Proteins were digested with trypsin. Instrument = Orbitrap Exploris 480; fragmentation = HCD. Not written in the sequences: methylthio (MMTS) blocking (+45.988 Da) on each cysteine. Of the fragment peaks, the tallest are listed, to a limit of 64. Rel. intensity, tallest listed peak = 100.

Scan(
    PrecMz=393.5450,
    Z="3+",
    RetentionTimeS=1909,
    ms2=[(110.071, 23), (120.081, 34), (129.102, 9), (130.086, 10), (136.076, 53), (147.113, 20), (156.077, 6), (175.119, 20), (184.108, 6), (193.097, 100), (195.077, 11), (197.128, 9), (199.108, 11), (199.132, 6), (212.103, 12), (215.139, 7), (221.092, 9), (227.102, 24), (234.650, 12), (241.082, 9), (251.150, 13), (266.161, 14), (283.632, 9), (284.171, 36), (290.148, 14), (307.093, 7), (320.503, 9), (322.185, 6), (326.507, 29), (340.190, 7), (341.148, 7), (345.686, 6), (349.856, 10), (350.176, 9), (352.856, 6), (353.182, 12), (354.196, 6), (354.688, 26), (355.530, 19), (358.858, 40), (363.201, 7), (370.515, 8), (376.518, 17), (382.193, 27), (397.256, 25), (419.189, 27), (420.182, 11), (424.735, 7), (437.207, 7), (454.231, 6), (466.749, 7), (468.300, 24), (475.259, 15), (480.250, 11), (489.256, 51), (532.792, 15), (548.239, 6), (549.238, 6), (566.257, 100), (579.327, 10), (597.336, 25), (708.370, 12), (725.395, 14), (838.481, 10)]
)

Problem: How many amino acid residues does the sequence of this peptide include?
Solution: It has 10 residues.

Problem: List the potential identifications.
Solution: {"NPEIQEALHK": "99%"}

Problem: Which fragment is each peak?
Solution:
imm H	110.071
y1-H2O	129.102
y1-NH3	130.086
y1	147.113
a2	184.108
b2-NH3	195.077
y3 2+	199.132
b2	212.103
y4 2+	234.650
y2-H2O	266.161
y2	284.171
int. ALH	322.185
int. PEI	340.190
b3	341.148
y6-H2O 2+	354.196
y6-NH3 2+	354.688
y9 3+	355.530
y6 2+	363.201
y3	397.256
b4-NH3	437.207
b4	454.231
y4	468.300
y8-H2O 2+	475.259
y9 2+	532.792
y5-H2O	579.327
y5	597.336
y6-NH3	708.370
y6	725.395
y7	838.481